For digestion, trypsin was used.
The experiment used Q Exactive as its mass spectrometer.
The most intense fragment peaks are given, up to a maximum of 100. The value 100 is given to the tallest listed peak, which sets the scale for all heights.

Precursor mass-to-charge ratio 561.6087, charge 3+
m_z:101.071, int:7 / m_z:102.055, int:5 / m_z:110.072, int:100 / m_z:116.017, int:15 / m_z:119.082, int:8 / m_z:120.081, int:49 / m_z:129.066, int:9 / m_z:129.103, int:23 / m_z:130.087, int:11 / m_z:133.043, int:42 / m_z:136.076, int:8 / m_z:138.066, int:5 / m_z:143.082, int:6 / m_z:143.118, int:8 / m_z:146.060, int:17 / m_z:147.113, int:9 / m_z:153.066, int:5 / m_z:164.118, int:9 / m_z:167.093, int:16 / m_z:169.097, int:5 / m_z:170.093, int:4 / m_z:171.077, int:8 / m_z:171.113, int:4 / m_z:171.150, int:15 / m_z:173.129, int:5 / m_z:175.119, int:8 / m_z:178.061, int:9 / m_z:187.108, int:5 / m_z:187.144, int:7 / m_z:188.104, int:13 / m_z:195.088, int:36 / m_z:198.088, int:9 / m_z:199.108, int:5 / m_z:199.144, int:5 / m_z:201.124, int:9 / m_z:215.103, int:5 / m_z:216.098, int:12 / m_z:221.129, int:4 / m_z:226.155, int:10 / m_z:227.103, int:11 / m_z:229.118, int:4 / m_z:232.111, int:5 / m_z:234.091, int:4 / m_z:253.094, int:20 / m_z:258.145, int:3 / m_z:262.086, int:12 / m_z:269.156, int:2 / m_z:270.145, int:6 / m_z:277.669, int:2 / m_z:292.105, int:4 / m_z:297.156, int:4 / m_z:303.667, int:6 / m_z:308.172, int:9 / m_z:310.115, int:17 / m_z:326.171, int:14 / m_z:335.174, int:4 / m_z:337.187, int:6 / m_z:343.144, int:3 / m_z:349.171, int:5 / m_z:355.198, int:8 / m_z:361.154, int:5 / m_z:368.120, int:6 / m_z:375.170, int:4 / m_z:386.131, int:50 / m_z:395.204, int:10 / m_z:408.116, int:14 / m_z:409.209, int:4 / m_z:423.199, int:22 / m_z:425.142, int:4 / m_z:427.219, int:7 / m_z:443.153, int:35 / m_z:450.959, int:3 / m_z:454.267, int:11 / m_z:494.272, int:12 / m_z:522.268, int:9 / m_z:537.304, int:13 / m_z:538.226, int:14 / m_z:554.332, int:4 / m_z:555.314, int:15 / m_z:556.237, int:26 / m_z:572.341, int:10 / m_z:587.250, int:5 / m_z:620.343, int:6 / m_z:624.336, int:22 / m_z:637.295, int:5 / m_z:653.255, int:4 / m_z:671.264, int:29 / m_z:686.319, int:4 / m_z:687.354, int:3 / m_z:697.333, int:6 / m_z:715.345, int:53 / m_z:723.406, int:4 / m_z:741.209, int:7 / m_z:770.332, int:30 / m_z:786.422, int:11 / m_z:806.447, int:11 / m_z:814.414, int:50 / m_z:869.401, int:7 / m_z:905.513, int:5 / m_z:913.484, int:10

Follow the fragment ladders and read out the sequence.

From precursor m/z 561.6087 and charge 3+, the neutral mass comes to 1681.804 Da.

Beginning at water plus a proton (19.018), read the y ions from the C-terminus:
y? 386.131: +367.113 = unidentified residues
y? 443.153: +57.022 = G
y? 556.237: +113.084 = L/I
y? 671.264: +115.027 = D
y? 770.332: +99.068 = V
y? 869.401: +99.069 = V
MH+ exceeds the last y ion by 813.41, corresponding to unidentified residues

b ions, from the N-terminus, starting at a proton (1.007):
b2 226.155: +225.148 = a gap, perhaps K + P
b3 355.198: +129.043 = E
b4 454.267: +99.069 = V
b5 555.314: +101.047 = T
b6 715.345: +160.031 = C(+57.02)
b7 814.414: +99.069 = V
b8 913.484: +99.070 = V

Reading, N- to C-terminus: <225.148>EVTC(+57.02)VVVDLG<367.113> (unresolved stretches are given as masses). Read L as L or I.

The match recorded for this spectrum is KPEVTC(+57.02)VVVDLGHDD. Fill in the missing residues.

KP accounts for the 225.148 gap (calc. 225.148).
HDD accounts for the 367.113 gap (calc. 367.113).
The peptide's calculated mass is 1681.798 Da.

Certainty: very high
Peak assignments: 386.131 -> y(3)+ | 443.153 -> y(4)+ | 556.237 -> y(5)+ | 671.264 -> y(6)+ | 770.332 -> y(7)+ | 869.401 -> y(8)+ | 226.155 -> b(2)+ | 355.198 -> b(3)+ | 454.267 -> b(4)+ | 555.314 -> b(5)+ | 715.345 -> b(6)+ | 814.414 -> b(7)+ | 913.484 -> b(8)+ | 368.120 -> y(3)-H2O+ | 425.142 -> y(4)-H2O+ | 538.226 -> y(5)-H2O+ | 653.255 -> y(6)-H2O+ | 337.187 -> b(3)-H2O+ | 169.097 -> b(3)-H2O++ | 537.304 -> b(5)-H2O+ | 269.156 -> b(5)-H2O++ | 697.333 -> b(6)-H2O+ | 349.171 -> b(6)-H2O++ | 687.354 -> a(6)+ | 786.422 -> a(7)+ | 143.118 -> internal LG-CO | 167.093 -> internal GH-CO | 171.113 -> internal LG | 171.150 -> internal VV-CO | 173.129 -> internal VT-CO | 187.108 -> internal VD-CO | 195.088 -> internal GH | 199.108 -> internal PE-CO | 199.144 -> internal VV | 201.124 -> internal VT | 215.103 -> internal VD | 227.103 -> internal PE | 229.118 -> internal EV | 234.091 -> internal TC(+57.02)-CO | 253.094 -> internal HD | 262.086 -> internal TC(+57.02) | 308.172 -> internal LGH | 310.115 -> internal GHD | 326.171 -> internal PEV | 343.144 -> internal VTC(+57.02)-H2O | 361.154 -> internal VTC(+57.02) | 423.199 -> internal DLGH | 427.219 -> internal PEVT | 587.250 -> internal PEVTC(+57.02) | 686.319 -> internal PEVTC(+57.02)V | 102.055 -> immonium E | 110.072 -> immonium H | 133.043 -> immonium C(cam)